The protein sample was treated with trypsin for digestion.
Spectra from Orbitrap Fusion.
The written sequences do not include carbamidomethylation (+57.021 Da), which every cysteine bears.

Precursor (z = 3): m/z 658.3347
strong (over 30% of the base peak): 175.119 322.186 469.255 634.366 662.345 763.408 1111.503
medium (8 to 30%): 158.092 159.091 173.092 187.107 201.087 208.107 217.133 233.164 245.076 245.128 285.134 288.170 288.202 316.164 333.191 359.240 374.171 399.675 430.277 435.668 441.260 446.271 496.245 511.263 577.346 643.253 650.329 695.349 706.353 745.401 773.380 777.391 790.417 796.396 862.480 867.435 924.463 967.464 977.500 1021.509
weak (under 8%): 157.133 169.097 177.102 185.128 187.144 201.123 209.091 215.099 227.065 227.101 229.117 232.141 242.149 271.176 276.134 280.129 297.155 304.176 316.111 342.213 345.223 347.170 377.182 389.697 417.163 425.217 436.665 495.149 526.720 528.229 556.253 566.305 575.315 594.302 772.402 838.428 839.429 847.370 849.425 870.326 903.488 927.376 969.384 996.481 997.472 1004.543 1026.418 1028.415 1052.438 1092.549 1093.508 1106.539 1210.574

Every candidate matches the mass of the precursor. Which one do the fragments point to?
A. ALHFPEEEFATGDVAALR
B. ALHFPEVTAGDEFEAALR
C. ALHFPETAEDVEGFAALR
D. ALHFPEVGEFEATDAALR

Answer: C

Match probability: 90%
Labelled peaks:
ion	m/z
y1 +R	175.12
y2 +L	288.20
y3 +A	359.24
y4 +A	430.28
y5 +F	577.35
y6 +G	634.37
y7 +E	763.41
y8 +V	862.48
y9 +D	977.50
y10 +E	1106.54
b2 +AL	185.13
b3 +H	322.19
b4 +F	469.26
b5 +P	566.31
b6 +E	695.35
b7 +T	796.40
b8 +A	867.44
b9 +E	996.48
b10 +D	1111.50
b10^2	556.25
b11 +V	1210.57
y1-NH3	158.09
y2-NH3	271.18
y3-NH3	342.21
y7-H2O	745.40
b3-H2O	304.18
b7-H2O^2	389.70
b8-H2O	849.43
b8-H2O^2	425.22
a2	157.13
a4	441.26
internal TA	173.09
internal AE	201.09
internal VE-CO	201.12
internal PE-H2O	209.09
internal FP-CO	217.13
internal ED-H2O	227.07
internal PE	227.10
internal VE	229.12
internal ED	245.08
internal FP	245.13
internal GFA	276.13
internal HF	285.13
internal AED	316.11
internal GFAA	347.17
internal FPE	374.17
internal TAED	417.16
internal PETAE	528.23
internal PETAED	643.25